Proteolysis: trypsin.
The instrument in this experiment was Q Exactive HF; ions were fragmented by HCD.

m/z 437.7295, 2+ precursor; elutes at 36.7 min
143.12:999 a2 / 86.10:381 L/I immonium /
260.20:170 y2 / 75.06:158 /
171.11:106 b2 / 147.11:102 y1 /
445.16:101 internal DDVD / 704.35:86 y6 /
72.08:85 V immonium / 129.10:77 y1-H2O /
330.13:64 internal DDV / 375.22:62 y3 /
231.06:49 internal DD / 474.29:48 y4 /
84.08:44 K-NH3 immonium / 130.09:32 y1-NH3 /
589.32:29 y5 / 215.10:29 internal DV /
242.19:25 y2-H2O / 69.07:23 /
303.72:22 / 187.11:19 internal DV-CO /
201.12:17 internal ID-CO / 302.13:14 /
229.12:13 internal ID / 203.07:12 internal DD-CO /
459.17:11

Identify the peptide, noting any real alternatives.
GIDDVDLK [0.99]

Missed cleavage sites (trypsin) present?
None present.

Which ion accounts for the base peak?
It is a2 at m/z 143.12: the first 2 residues (GI), charge 1+, minus CO.